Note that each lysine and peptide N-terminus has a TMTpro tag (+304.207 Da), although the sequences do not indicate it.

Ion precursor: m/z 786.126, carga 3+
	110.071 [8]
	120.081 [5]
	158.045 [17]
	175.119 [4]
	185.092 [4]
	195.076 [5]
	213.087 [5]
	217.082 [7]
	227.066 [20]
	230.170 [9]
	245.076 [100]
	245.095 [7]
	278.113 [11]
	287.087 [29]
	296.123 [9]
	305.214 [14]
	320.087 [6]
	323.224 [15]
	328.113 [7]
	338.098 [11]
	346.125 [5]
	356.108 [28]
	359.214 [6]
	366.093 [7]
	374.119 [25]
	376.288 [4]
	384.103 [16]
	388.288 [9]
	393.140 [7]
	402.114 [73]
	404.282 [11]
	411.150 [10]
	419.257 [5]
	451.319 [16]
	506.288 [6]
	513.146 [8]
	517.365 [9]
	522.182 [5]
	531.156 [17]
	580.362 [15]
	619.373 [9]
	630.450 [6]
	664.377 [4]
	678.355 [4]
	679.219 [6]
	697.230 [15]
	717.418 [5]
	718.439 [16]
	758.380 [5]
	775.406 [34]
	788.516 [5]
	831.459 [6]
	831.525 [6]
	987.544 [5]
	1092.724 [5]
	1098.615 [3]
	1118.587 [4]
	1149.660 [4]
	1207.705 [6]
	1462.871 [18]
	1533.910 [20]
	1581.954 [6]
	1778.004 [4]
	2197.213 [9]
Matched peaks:
175.12 y1
305.21 cleaved tag
419.26 b1
506.29 b2
619.37 b3
678.36 y6
718.44 b4
758.38 y7-NH3
775.41 y7
831.53 b5
1149.66 b7
1207.71 y8
1581.95 b8
Best match: NSLVLQW[Trp->Kynurenin]KPPVYSGR
Conf.: 0.40

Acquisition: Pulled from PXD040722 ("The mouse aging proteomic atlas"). Sample from Mus musculus. Sample details: strain: C57BL/6J; genotype: wild type; mixed in run: ages 6, 15, 24 and 30 months. Proteins were proteolysed with trypsin. Instrument used: Orbitrap Fusion Lumos.